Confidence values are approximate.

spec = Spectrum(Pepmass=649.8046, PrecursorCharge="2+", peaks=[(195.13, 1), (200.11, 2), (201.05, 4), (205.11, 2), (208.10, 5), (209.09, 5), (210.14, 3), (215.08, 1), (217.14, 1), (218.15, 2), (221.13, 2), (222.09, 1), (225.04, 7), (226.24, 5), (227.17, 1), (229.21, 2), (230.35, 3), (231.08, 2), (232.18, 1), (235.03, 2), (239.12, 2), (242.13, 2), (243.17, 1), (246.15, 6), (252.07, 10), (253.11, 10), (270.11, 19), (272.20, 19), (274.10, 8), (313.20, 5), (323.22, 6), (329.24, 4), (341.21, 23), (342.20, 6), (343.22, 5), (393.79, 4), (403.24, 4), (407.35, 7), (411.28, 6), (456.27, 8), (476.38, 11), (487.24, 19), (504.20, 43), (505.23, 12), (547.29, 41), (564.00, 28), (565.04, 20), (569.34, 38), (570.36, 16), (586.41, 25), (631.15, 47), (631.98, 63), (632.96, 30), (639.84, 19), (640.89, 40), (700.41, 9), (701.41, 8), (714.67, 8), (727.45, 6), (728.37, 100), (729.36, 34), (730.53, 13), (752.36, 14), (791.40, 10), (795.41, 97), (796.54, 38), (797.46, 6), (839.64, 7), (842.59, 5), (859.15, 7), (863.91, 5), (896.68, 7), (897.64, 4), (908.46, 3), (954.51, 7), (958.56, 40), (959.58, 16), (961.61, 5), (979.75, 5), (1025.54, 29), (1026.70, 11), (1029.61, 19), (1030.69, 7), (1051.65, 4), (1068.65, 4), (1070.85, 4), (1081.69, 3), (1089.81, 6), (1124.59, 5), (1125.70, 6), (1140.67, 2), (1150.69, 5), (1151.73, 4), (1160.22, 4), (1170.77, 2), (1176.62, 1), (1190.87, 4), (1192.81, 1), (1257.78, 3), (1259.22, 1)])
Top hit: D[+57.0215]PAYFTGSEVR
Estimated probability: 0.60
Not ruled out: [+57.0215]-DPAYFTGSEVR (prob. 0.25)
Fragment assignments, assuming the first: 242.13 (a2); 252.07 (b2-18); 253.11 (b2-17); 270.11 (b2); 274.10 (y2 or y5^2+); 313.20 (a3); 323.22 (b3-18); 341.21 (b3); 403.24 (y3); 476.38 (a4); 487.24 (b4-17); 504.20 (b4); 505.23 (b4 isotope); 547.29 (y5); 564.00 (y10^2+); 640.89 (prec-18^2+); 752.36 (b6); 791.40 (b7-18); 795.41 (y7); 796.54 (y7 isotope); 958.56 (y8); 959.58 (y8 isotope); 1025.54 (b9); 1026.70 (b9 isotope); 1029.61 (y9); 1030.69 (y9 isotope); 1124.59 (b10)

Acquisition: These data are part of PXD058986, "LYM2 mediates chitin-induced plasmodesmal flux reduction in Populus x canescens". The sample was sourced from Populus tremula x Populus alba. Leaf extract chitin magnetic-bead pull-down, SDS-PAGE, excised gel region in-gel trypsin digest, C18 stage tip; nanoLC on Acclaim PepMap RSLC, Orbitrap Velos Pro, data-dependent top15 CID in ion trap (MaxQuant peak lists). Sample conditions: strain: INRA 717-1B4; material: leaf; extract: chitin bead affinity pull-down, SDS-PAGE gel slice in-gel tryptic digest. Protein cleavage by trypsin. The peptides were measured on LTQ Orbitrap Velos. Fragment tolerance: 0.5 m/z.